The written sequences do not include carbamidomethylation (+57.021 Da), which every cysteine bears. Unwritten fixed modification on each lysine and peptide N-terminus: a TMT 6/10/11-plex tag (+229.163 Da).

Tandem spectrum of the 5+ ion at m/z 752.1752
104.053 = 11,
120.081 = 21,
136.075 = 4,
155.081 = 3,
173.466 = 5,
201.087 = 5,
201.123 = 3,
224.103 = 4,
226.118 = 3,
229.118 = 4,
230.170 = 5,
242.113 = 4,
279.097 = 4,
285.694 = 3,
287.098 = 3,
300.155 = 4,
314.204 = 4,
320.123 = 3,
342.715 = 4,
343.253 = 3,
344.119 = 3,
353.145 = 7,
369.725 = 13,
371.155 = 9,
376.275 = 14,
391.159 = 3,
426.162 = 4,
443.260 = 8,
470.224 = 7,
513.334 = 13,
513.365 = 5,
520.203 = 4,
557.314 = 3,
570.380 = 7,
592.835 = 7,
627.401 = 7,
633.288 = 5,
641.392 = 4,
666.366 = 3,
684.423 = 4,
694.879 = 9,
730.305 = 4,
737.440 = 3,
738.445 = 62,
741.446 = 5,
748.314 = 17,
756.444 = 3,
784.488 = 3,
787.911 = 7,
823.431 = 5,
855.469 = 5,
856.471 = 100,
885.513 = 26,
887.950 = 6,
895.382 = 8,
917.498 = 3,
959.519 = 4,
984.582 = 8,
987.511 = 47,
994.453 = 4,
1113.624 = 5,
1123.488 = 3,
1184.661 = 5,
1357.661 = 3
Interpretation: LGLGGGGDMPGSEVYDFVEAADGFAEVFPQHK as its M+2 isotope (prob. 99%)
Chemical formula: C164[13C]8H254N38[15N]2O52S
Matched intensity: 85%
Backbone bonds with an ion: 21 of 31
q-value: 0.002
From protein: Plasma membrane ATPase (CTHT_0008510, G0S027)
Taxon: Chaetomium thermophilum
Measured neutral mass: 3755.840 Da (M+2 peak)
Order not shown by the fragments: G2-G4, P10-E13, V14-V18, A21-D22
Explained peaks: Imm-M (104.05), Imm-F (120.08), Imm-Y (136.08), int PG (155.08), int EA (201.09), int EV-CO (201.12), int PGS-H2O (224.10), int PQ (226.12), int EV (229.12), tag ion (230.17), int PGS (242.11), int YD (279.10), int GGGD (287.10), int VEA (300.16), int DGF (320.12), b1 (343.25), y4(2+) (369.73), int PGSE (371.16), y1 (376.28), int ADGF (391.16), int YDF (426.16), y5(2+) (443.26), int PGSEV (470.22), y2 (513.33), y7(2+) (557.31), b4 (570.38), y8(2+) (592.84), b5 (627.40), int PGSEVY (633.29), y3 (641.39), y9(2+) (666.37), b6 (684.42), y10(2+) (694.88), y4 (738.45), b7 (741.45), y12(2+) (787.91), y13(2+) (823.43), b8 (856.47), y5 (885.51), y14(2+) (887.95), a9 (959.52), y6 (984.58), b9 (987.51), y7 (1113.62), y8 (1184.66), b13 (1357.66)

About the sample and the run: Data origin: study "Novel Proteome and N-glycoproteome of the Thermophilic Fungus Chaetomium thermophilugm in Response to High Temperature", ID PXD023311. Organism(s): Thermochaetoides thermophila. Conditions of this sample: strain: CGMCC 3.17990; material: mycelium; medium: CCM medium; time: 3 days growth; temperature: 30, 50 and 55 °C mixed in one TMT set; fraction: 17. The proteins were cleaved with trypsin. Instrument: Q Exactive Plus, HCD.